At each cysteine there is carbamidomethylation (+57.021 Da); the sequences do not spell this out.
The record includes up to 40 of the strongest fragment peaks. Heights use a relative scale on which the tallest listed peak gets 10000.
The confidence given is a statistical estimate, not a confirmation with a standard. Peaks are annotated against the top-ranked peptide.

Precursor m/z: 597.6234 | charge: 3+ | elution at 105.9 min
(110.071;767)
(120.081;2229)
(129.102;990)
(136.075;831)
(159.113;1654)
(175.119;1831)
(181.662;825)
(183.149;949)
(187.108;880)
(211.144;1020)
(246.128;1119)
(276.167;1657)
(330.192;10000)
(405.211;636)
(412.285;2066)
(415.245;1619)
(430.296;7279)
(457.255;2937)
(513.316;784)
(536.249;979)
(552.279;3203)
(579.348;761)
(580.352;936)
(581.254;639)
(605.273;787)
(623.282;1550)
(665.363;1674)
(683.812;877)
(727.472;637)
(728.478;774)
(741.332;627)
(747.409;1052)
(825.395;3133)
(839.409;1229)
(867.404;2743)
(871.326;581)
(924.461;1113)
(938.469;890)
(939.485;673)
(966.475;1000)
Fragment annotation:
ion	m/z
y1 +R	175.119
y2 +T	276.167
y3 +E	405.211
y4 +F	552.279
y5 +I	665.363
y6 +C	825.395
y7 +V	924.461
b4	536.249
b5 +S	623.282
b7 +PF	867.404
b8 +V	966.475
b5-H2O	605.273
a7	839.409
immonium F	120.081
immonium Y	136.075
Peptide call: TRYDSPFVCIFETR (prob. 99%)
PTMs: only the fixed ones | Calculated monoisotopic mass: 1789.8458 Da | Share of listed intensity explained: 37% | Cleavages seen: 9 of 13 | Protein: SnoaL-like domain-containing protein (Rv0141c, P96818) | Residues: 93-106 | Organism: Mycobacterium tuberculosis | Measured neutral mass: 1789.848 Da

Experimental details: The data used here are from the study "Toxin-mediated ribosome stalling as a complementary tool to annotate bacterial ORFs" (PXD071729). Sample source (organism): Mycobacterium tuberculosis H37Rv. Protease for the digest: trypsin. Note that the instrument was Orbitrap Eclipse.